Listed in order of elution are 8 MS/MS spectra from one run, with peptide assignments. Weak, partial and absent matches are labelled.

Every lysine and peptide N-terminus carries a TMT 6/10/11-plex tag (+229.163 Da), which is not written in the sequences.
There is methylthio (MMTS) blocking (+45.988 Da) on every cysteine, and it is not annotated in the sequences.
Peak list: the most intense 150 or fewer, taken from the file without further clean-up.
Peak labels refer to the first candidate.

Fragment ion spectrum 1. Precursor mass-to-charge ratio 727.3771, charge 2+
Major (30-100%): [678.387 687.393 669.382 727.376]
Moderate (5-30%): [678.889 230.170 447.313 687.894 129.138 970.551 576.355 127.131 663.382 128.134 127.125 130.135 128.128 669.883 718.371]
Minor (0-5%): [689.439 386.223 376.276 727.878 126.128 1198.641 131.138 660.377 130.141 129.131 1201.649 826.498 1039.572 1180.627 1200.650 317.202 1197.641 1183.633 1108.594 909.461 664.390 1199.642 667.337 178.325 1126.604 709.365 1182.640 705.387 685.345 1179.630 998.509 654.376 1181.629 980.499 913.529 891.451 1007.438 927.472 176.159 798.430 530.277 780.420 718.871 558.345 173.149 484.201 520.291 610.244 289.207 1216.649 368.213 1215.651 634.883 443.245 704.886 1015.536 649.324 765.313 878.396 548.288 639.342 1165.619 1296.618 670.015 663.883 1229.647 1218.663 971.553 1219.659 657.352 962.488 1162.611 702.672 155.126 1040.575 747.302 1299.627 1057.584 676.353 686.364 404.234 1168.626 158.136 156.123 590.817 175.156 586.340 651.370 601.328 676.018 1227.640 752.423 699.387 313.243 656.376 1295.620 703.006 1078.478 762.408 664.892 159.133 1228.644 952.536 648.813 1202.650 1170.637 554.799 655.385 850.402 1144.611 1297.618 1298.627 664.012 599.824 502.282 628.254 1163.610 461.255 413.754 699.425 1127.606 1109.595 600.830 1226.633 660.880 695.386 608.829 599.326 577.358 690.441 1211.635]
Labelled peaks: 126.128 tag reporter | 127.125 tag reporter | 127.131 tag reporter | 128.128 tag reporter | 128.134 tag reporter | 129.131 tag reporter | 129.138 tag reporter | 130.135 tag reporter | 130.141 tag reporter | 131.138 tag reporter | 230.170 intact tag | 289.207 a1 | 317.202 b1 | 376.276 y1 | 386.223 b2-H3PO4 | 413.754 y5^2 | 443.245 b3-H3PO4 | 447.313 y2 | 484.201 b2 | 520.291 y8-H3PO4^2 | 530.277 b4-H3PO4 | 558.345 y3-H2O | 576.355 y3 | 577.358 y3 13C | 610.244 b4-H2O | 628.254 b4 | 667.337 b5-H3PO4 | 678.387 precursor-H3PO4^2 | 678.889 precursor-H3PO4^2 13C | 689.439 y4 | 690.441 y4 13C | 718.371 precursor-H2O^2 | 718.871 precursor-H2O^2 13C | 727.376 precursor^2 | 727.878 precursor^2 13C | 747.302 b5-H2O | 765.313 b5 | 780.420 b6-H3PO4 | 826.498 y5 | 850.402 a6 | 878.396 b6 | 909.461 b7-H3PO4 | 913.529 y6 | 952.536 y7-H2O | 970.551 y7 | 971.553 y7 13C | 980.499 b8-H3PO4 | 1007.438 b7 | 1039.572 y8-H3PO4 | 1040.575 y8-H3PO4 13C | 1078.478 b8
Top candidate: SS(+79.97)GSHLEAK
Reliability: near certain, 99%
Error: +1.2 ppm
Organism: Mus musculus
Measured neutral mass: 1452.740 Da
Residues the ladder does not order: none

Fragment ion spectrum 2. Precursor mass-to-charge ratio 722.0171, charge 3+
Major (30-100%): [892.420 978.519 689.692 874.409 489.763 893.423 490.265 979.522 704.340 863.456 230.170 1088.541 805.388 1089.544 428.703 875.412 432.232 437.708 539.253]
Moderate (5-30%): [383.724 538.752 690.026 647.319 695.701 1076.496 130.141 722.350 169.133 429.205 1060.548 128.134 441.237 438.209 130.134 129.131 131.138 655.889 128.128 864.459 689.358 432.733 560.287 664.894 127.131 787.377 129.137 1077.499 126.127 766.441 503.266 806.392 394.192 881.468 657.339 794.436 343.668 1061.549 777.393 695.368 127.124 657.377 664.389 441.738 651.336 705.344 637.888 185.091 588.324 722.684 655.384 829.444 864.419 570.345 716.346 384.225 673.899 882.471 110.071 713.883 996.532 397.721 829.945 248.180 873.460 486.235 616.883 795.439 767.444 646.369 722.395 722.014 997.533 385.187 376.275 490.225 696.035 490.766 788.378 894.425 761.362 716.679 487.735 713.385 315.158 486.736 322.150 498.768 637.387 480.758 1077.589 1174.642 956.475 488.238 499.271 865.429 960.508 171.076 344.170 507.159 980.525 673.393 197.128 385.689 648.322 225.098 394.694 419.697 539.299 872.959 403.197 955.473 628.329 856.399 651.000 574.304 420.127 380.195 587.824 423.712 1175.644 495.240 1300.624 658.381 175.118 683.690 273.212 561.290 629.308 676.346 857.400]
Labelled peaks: 110.071 immonium H | 126.127 tag reporter | 127.124 tag reporter | 127.131 tag reporter | 128.128 tag reporter | 128.134 tag reporter | 129.131 tag reporter | 129.137 tag reporter | 130.134 tag reporter | 130.141 tag reporter | 131.138 tag reporter | 169.133 int. PV-CO | 185.091 y2-H3PO4 | 197.128 int. PV | 225.098 int. SH | 230.170 intact tag | 322.150 y3-H3PO4 | 383.724 y5-H3PO4^2 | 384.225 y5-H3PO4^2 13C | 420.127 y3 | 441.237 y6-H3PO4^2 | 441.738 y6-H3PO4^2 13C | 489.763 y7-H3PO4^2 | 490.225 y6^2 | 490.265 y7-H3PO4^2 13C | 490.766 y7-H3PO4^2 13C2 | 503.266 b3 | 507.159 y4 | 538.752 y7^2 | 539.253 y7^2 13C | 539.299 y8-H3PO4^2 | 560.287 b4 | 561.290 b4 13C | 570.345 int. PDK | 587.824 y9-H3PO4^2 | 629.308 b5-H2O | 647.319 b5 | 648.322 b5 13C | 657.377 int. PDKS | 658.381 int. PDKS 13C | 676.346 a6 | 689.358 precursor-H3PO4^3 | 704.340 b6 | 705.344 b6 13C | 716.346 precursor-NH3^3 | 716.679 precursor-NH3^3 13C | 722.014 precursor^3 | 766.441 y5-H3PO4 | 767.444 y5-H3PO4 13C | 777.393 a7 | 787.377 b7-H2O | 788.378 b7-H2O 13C | 794.436 int. PDKSH | 795.439 int. PDKSH 13C | 805.388 b7 | 806.392 b7 13C | 829.444 b13^2 | 829.945 b13^2 13C | 864.419 y5 | 865.429 y5 13C | 872.959 b14^2 | 873.460 b14^2 13C | 874.409 b8-H2O | 875.412 b8-H2O 13C | 881.468 y6-H3PO4 | 882.471 y6-H3PO4 13C | 892.420 b8 | 893.423 b8 13C | 894.425 b8 13C2 | 978.519 y7-H3PO4 | 979.522 y7-H3PO4 13C | 980.525 y7-H3PO4 13C2 | 1060.548 a10 | 1061.549 a10 13C | 1076.496 y7 | 1077.499 y7 13C | 1077.589 y8-H3PO4 | 1088.541 b10 | 1089.544 b10 13C | 1174.642 y9-H3PO4 | 1175.644 y9-H3PO4 13C | 1300.624 b12
Top candidate: GSEGSGTSPVPDKSHS(+79.97)P
Reliability: near certain, 99%
Error: +2.0 ppm
Organism: Mus musculus
Measured neutral mass: 2163.029 Da
Residues the ladder does not order: G1-E3, P9-V10, H15-P17

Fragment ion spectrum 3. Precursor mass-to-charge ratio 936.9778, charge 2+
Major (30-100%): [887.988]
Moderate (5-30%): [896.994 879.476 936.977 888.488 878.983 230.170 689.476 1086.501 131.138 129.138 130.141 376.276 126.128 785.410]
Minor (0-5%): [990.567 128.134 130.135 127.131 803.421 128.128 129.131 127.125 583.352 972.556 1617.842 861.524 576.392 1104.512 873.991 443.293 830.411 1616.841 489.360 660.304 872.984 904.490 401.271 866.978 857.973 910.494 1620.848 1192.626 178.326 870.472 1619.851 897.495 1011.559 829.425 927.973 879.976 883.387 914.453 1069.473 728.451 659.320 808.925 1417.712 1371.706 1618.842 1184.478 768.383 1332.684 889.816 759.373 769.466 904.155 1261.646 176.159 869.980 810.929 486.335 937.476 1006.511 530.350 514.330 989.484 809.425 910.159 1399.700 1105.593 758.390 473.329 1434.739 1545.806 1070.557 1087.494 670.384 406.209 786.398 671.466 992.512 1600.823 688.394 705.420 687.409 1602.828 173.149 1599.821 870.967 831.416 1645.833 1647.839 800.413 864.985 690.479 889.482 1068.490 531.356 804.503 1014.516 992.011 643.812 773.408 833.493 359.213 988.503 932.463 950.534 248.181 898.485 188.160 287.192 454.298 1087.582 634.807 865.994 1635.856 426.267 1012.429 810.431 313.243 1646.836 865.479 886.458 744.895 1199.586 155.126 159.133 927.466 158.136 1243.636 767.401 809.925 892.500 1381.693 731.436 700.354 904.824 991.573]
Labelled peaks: 126.128 tag reporter | 127.125 tag reporter | 127.131 tag reporter | 128.128 tag reporter | 128.134 tag reporter | 129.131 tag reporter | 129.138 tag reporter | 130.135 tag reporter | 130.141 tag reporter | 131.138 tag reporter | 230.170 intact tag | 287.192 b1 | 376.276 y1 | 426.267 b2-NH3 | 443.293 b2 | 486.335 a3 | 489.360 y2 | 514.330 b3 | 576.392 y3 | 583.352 b4-H3PO4 | 643.812 b11-H3PO4^2 | 670.384 b5-H3PO4 | 671.466 y4-H2O | 689.476 y4 | 690.479 y4 13C | 700.354 b12-H3PO4^2 | 744.895 y12-H3PO4^2 | 785.410 b6-H3PO4 | 804.503 y5 | 861.524 y6 | 883.387 b6 | 887.988 precursor-H3PO4^2 | 888.488 precursor-H3PO4^2 13C | 914.453 b7-H3PO4 | 927.973 precursor-H2O^2 | 936.977 precursor^2 | 937.476 precursor^2 13C | 972.556 y7-H2O | 990.567 y7 | 991.573 y7 13C | 1012.429 b7 | 1086.501 b9-H3PO4 | 1087.582 y8-H2O | 1105.593 y8 | 1184.478 b9 | 1192.626 y9 | 1199.586 b10-H3PO4 | 1261.646 y10-H3PO4 | 1332.684 y11-H3PO4 | 1399.700 b12-H3PO4
Top candidate: GRAS(+79.97)SDEGDLSLK
Reliability: very likely, 95%
Error: +0.8 ppm
Organism: Mus musculus
Measured neutral mass: 1871.941 Da
Residues the ladder does not order: none

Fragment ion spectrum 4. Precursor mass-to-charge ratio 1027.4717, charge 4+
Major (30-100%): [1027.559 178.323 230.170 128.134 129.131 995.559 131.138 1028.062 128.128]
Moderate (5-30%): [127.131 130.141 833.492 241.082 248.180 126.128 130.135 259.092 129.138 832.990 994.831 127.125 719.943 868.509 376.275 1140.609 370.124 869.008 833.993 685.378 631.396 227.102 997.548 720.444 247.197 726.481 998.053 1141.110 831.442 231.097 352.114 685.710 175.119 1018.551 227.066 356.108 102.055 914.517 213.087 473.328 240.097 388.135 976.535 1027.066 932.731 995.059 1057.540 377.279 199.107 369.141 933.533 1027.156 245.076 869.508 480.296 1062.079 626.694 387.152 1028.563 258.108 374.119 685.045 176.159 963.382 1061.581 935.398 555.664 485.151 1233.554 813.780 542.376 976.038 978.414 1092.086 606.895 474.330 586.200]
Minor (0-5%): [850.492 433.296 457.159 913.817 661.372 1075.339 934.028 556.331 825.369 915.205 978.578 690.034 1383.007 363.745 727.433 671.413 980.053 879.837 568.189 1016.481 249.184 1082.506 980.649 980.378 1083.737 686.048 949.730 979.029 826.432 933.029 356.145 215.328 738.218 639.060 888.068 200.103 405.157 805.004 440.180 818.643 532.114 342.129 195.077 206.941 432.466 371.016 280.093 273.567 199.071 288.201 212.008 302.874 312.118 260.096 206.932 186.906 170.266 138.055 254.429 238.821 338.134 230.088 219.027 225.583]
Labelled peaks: 102.055 immonium E | 126.128 tag reporter | 127.125 tag reporter | 127.131 tag reporter | 128.128 tag reporter | 128.134 tag reporter | 129.131 tag reporter | 129.138 tag reporter | 130.135 tag reporter | 130.141 tag reporter | 131.138 tag reporter | 230.170 intact tag | 363.745 y4^2 | 376.275 y1 | 377.279 y1 13C | 473.328 y2 | 474.330 y2 13C | 542.376 y5^2 | 606.895 y6^2 | 671.413 y7^2 | 726.481 y4 | 1083.737 y5
Top candidate: S(+79.97)DEET(+79.97)EQVEEEAQEEEEVQEEEKPRPK
Reliability: toss-up, 60%
Competing matches: none of these, toss-up, 40%
Measured neutral mass: 4105.858 Da

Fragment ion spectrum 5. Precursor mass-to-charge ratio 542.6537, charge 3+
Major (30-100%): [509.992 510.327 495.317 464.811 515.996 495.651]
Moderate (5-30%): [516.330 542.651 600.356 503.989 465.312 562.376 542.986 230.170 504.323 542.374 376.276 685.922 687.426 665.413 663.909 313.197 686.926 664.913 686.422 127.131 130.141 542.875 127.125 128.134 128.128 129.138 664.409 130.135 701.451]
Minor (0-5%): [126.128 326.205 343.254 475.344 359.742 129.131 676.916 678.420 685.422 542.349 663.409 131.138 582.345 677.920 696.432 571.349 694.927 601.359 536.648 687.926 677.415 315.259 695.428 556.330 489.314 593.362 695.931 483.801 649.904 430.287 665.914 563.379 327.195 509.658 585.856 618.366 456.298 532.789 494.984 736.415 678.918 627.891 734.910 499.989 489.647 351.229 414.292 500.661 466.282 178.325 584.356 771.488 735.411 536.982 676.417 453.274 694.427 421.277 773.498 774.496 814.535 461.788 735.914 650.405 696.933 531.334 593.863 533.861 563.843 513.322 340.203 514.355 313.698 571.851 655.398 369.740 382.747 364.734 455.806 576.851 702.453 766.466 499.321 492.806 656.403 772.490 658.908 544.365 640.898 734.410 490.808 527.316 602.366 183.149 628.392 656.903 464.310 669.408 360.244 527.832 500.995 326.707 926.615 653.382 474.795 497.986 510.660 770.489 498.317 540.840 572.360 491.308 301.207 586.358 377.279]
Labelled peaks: 126.128 tag reporter | 127.125 tag reporter | 127.131 tag reporter | 128.128 tag reporter | 128.134 tag reporter | 129.131 tag reporter | 129.138 tag reporter | 130.135 tag reporter | 130.141 tag reporter | 131.138 tag reporter | 230.170 intact tag | 315.259 a1 | 343.254 b1 | 351.229 y4-NH3^2 | 359.742 y4^2 | 360.244 y4^2 13C | 376.276 y1 | 377.279 y1 13C | 430.287 b2 | 455.806 y6-H2O^2 | 456.298 y6-NH3^2 | 464.811 y6^2 | 465.312 y6^2 13C | 475.344 y2 | 483.801 b7-H3PO4^2 | 499.321 y7-H3PO4^2 | 509.992 precursor-H3PO4^3 | 510.327 precursor-H3PO4^3 13C | 510.660 precursor-H3PO4^3 13C2 | 513.322 b3-H2O | 527.316 b8-H3PO4^2 | 531.334 b3 | 532.789 b7^2 | 536.648 precursor-H2O^3 | 536.982 precursor-H2O^3 13C | 542.651 precursor^3 | 542.986 precursor^3 13C | 544.365 y3-H2O | 562.376 y3 | 563.379 y3 13C | 576.851 b9-H3PO4^2 | 593.362 y9-H3PO4^2 | 593.863 y9-H3PO4^2 13C | 600.356 b4-H3PO4 | 601.359 b4-H3PO4 13C | 602.366 b4-H3PO4 13C2 | 701.451 y4-NH3 | 702.453 y4-NH3 13C | 814.535 y5-NH3
Top candidate: ISTS(+79.97)PIRSVK
Reliability: near certain, 98%
Error: +4.5 ppm
Organism: Mus musculus
Measured neutral mass: 1624.939 Da
Residues the ladder does not order: P5-I6

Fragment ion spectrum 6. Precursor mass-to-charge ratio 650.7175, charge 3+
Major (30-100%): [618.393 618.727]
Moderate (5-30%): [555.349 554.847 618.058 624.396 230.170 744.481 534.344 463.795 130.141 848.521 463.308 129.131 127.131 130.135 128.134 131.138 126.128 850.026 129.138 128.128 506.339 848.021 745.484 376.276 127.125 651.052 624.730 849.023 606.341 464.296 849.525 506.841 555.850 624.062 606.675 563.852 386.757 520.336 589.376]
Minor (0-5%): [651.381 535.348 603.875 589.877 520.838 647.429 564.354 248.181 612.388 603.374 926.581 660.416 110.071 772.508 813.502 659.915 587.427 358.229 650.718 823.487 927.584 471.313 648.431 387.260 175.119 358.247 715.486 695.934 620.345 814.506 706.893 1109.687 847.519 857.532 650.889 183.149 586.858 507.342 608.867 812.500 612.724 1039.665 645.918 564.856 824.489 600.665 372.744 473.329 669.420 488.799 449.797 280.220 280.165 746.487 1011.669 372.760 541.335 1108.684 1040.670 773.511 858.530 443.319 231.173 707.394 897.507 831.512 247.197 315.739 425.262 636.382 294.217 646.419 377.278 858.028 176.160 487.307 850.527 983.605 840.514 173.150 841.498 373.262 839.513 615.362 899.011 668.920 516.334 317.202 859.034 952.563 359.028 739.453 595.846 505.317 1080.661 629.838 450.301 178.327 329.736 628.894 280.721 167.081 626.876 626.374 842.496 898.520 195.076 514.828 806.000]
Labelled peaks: 126.128 tag reporter | 127.125 tag reporter | 127.131 tag reporter | 128.128 tag reporter | 128.134 tag reporter | 129.131 tag reporter | 129.138 tag reporter | 130.135 tag reporter | 130.141 tag reporter | 131.138 tag reporter | 230.170 intact tag | 231.173 intact tag 13C | 294.217 b1^2 | 329.736 b2^2 | 358.247 b3^2 | 372.744 y5^2 | 376.276 y1 | 377.278 y1 13C | 386.757 b4^2 | 387.260 b4^2 13C | 463.308 y2 | 463.795 b6^2 | 464.296 b6^2 13C | 516.334 y3-H2O | 520.336 b7^2 | 520.838 b7^2 13C | 534.344 y3 | 535.348 y3 13C | 554.847 b8-H3PO4^2 | 555.349 b8-H3PO4^2 13C | 555.850 b8-H3PO4^2 13C2 | 587.427 b1 | 603.374 b9-H3PO4^2 | 603.875 b9-H3PO4^2 13C | 618.058 precursor-H3PO4^3 | 647.429 y4 | 648.431 y4 13C | 650.718 precursor^3 | 659.915 b10-H3PO4^2 | 660.416 b10-H3PO4^2 13C | 715.486 b3 | 744.481 y5 | 745.484 y5 13C | 746.487 y5 13C2 | 772.508 b4 | 773.511 b4 13C | 813.502 y6-H3PO4 | 814.506 y6-H3PO4 13C | 926.581 b6 | 927.584 b6 13C | 983.605 y8-H3PO4 | 1011.669 a7 | 1039.665 b7 | 1040.670 b7 13C | 1080.661 y9-H3PO4 | 1108.684 b8-H3PO4 | 1109.687 b8-H3PO4 13C
Top candidate: KAGGPGIS(+79.97)PLASK
Reliability: near certain, 99%
Error: -0.7 ppm
Organism: Mus musculus
Measured neutral mass: 1949.131 Da
Residues the ladder does not order: P5-G6

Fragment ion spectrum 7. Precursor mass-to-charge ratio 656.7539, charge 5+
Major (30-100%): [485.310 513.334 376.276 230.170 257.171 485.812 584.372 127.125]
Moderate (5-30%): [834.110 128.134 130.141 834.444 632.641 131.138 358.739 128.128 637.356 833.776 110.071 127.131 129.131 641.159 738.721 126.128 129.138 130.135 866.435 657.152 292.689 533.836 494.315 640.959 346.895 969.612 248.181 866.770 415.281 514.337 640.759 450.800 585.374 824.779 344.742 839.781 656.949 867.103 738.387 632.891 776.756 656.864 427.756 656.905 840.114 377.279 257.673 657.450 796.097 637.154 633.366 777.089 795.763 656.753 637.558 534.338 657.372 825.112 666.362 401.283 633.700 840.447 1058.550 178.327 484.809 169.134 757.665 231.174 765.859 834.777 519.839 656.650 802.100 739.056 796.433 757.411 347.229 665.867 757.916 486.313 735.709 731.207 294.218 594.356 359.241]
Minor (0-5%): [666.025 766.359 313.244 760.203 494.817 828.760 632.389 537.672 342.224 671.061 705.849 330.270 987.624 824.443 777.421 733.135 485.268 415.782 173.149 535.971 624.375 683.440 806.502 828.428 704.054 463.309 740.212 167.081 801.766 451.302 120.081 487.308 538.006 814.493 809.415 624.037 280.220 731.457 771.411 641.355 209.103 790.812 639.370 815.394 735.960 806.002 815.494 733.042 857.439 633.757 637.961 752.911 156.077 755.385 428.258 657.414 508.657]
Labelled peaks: 110.071 immonium H | 126.128 tag reporter | 127.125 tag reporter | 127.131 tag reporter | 128.128 tag reporter | 128.134 tag reporter | 129.131 tag reporter | 129.138 tag reporter | 130.135 tag reporter | 130.141 tag reporter | 131.138 tag reporter | 209.103 int. AH | 230.170 intact tag | 231.174 intact tag 13C | 257.171 y2^2 | 257.673 y2^2 13C | 292.689 y3^2 | 294.218 b1^2 | 342.224 y4^2 | 358.739 b2^2 | 359.241 b2^2 13C | 376.276 y1 | 377.279 y1 13C | 415.281 b3^2 | 415.782 b3^2 13C | 427.756 y6^2 | 428.258 y6^2 13C | 450.800 b4^2 | 451.302 b4^2 13C | 485.268 y7^2 | 485.310 b5-H3PO4^2 | 485.812 b5-H3PO4^2 13C | 486.313 b5-H3PO4^2 13C2 | 487.308 int. EK | 513.334 y2 | 514.337 y2 13C | 533.836 b6-H3PO4^2 | 534.338 b6-H3PO4^2 13C | 584.372 y3 | 585.374 y3 13C | 637.154 precursor-H3PO4^5 | 637.356 precursor-H3PO4^5 13C | 637.558 precursor-H3PO4^5 13C2 | 656.753 precursor^5 | 656.949 precursor^5 13C | 657.152 precursor^5 13C2 | 666.025 b11^3 | 666.362 b11^3 13C | 683.440 y4 | 705.849 b8^2 | 738.387 y16^3 | 738.721 y16^3 13C | 739.056 y16^3 13C2 | 755.385 b9^2 | 809.415 b15^3 | 828.428 b16^3 | 828.760 b16^3 13C | 866.435 b17^3 | 866.770 b17^3 13C | 867.103 b17^3 13C2 | 969.612 b5-H3PO4 | 1058.550 y15^2
Top candidate: KEIAS(+79.97)PPCVEKLSDDGNVAHK
Reliability: very likely, 95%
Error: +3.5 ppm
Organism: Mus musculus
Measured neutral mass: 3278.733 Da
Residues the ladder does not order: P7-C8, E10-K11, L12-D14

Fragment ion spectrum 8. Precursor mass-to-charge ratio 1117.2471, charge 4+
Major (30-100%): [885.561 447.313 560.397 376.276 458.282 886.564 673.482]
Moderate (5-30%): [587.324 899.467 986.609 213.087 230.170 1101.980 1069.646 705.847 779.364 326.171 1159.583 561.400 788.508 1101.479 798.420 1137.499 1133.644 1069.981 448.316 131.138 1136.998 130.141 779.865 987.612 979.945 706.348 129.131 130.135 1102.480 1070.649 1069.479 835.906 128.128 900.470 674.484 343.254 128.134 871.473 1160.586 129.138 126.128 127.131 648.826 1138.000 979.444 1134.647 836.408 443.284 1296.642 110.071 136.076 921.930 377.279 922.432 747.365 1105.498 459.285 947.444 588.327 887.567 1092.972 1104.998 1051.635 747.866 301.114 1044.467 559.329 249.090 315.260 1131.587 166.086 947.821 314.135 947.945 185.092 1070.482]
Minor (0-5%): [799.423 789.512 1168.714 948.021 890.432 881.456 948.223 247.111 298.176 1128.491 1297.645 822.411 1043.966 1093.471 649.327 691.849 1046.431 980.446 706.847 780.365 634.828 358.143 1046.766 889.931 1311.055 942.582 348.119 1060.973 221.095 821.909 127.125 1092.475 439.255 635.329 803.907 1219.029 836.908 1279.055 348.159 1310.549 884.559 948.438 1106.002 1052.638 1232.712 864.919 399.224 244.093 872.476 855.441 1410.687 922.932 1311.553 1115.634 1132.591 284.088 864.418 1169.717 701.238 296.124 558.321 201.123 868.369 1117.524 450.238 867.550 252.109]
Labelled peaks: 110.071 immonium H | 126.128 tag reporter | 127.125 tag reporter | 127.131 tag reporter | 128.128 tag reporter | 128.134 tag reporter | 129.131 tag reporter | 129.138 tag reporter | 130.135 tag reporter | 130.141 tag reporter | 131.138 tag reporter | 136.076 immonium Y | 185.092 int. PD-CO | 213.087 int. PD | 221.095 int. M(+15.99)T-CO | 230.170 intact tag | 244.093 int. NE | 247.111 int. VM(+15.99) | 249.090 int. M(+15.99)T | 252.109 int. HN | 296.124 int. TPD-H2O | 301.114 int. EGN | 314.135 int. TPD | 315.260 a1 | 326.171 int. PDI | 343.254 b1 | 348.159 int. VM(+15.99)T | 376.276 y1 | 377.279 y1 13C | 439.255 int. PDIL | 443.284 y6^2 | 447.313 y2 | 448.316 y2 13C | 458.282 b2 | 459.285 b2 13C | 558.321 y8-H2O^2 | 559.329 a3 | 560.397 y3 | 561.400 y3 13C | 587.324 b3 | 588.327 b3 13C | 648.826 b9^2 | 649.327 b9^2 13C | 673.482 y4 | 674.484 y4 13C | 705.847 b10^2 | 706.348 b10^2 13C | 706.847 b10^2 13C2 | 779.364 b11^2 | 779.865 b11^2 13C | 780.365 b11^2 13C2 | 788.508 y5 | 789.512 y5 13C | 798.420 b5 | 799.423 b5 13C | 835.906 b12^2 | 836.408 b12^2 13C | 836.908 b12^2 13C2 | 864.418 b13^2 | 864.919 b13^2 13C | 867.550 y6-H2O | 871.473 a6 | 872.476 a6 13C | 881.456 b6-H2O | 885.561 y6 | 886.564 y6 13C | 887.567 y6 13C2 | 899.467 b6 | 900.470 b6 13C | 921.930 b14^2 | 922.432 b14^2 13C | 922.932 b14^2 13C2 | 979.444 b15^2 | 979.945 b15^2 13C | 980.446 b15^2 13C2 | 986.609 y7 | 987.612 y7 13C | 1043.966 b16^2 | 1044.467 b16^2 13C | 1069.646 y8-CH4SO | 1070.649 y8-CH4SO 13C | 1092.475 b17-H2O^2 | 1092.972 b17-NH3^2 | 1093.471 b17-NH3^2 13C | 1101.479 b17^2 | 1101.980 b17^2 13C | 1102.480 b17^2 13C2 | 1115.634 y8-H2O | 1128.491 b18-NH3^2 | 1131.587 a8 | 1132.591 a8 13C | 1133.644 y8 | 1134.647 y8 13C | 1136.998 b18^2 | 1137.499 b18^2 13C | 1138.000 b18^2 13C2 | 1159.583 b8 | 1160.586 b8 13C | 1168.714 y9-CH4SO | 1169.717 y9-CH4SO 13C | 1232.712 y9 | 1296.642 b9 | 1297.645 b9 13C | 1310.549 b21-H3PO4^2 | 1311.055 b21-H3PO4^2 13C | 1311.553 b21-H3PO4^2 13C2 | 1410.687 b10
Top candidate: IDEPNTPYHNM(+15.99)IGDDEDAYS(+79.97)DSEGNEVM(+15.99)TPDILAK
Reliability: toss-up, 45%
Competing matches: IDEPNTPYHNM(+15.99)IGDDEDAY(+79.97)SDSEGNEVM(+15.99)TPDILAK, long shot, 25%; IDEPNTPYHNM(+15.99)IGDDEDAYSDS(+79.97)EGNEVM(+15.99)TPDILAK, long shot, 25%
Measured neutral mass: 4464.959 Da

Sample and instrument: The sample analysed here came from Mus musculus. Sample details: strain: C57BL/6J; material: quadriceps muscle; extract: TiO2 phosphopeptide enrichment (acetyl-lysine flow-through); sex: male; mixed groups: young, aged, aged + Corylin, pooled reference. Digestion was done with trypsin. Instrument = Orbitrap Fusion Lumos.